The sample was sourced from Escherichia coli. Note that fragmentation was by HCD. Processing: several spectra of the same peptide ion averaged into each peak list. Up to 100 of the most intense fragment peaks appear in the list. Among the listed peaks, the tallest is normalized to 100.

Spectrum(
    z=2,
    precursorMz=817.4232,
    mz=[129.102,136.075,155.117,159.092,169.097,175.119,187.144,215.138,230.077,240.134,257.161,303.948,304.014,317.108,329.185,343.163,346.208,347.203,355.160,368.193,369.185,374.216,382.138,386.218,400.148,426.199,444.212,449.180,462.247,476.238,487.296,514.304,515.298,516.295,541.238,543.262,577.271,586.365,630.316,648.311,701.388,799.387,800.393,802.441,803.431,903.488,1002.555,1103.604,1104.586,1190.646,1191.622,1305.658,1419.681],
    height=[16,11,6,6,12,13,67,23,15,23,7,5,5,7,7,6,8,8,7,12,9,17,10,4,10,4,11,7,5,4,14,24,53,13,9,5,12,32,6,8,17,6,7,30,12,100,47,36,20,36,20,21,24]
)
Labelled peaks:
903.488: y8+
187.144: a2+
1002.555: y9+
1190.646: y11+
1103.604: y10+
586.365: y5+
802.441: y7+
1419.681: y13+
215.138: b2+
1305.658: y12+
374.216: y3+
701.388: y6+
230.077: internal ND
487.296: y4+
175.119: y1+
803.431: y7+ isotope
444.212: b4+
329.185: b3+
317.108: internal NDS
343.163: internal LND
426.199: b4-H2O+
Ranking:
  TLNDSTVTTDVIAQR | 99%
Modifications: none
Calculated monoisotopic mass: 1632.8319 Da
From protein: Antigen 43 (flu, P39180)
Position in protein: 520-534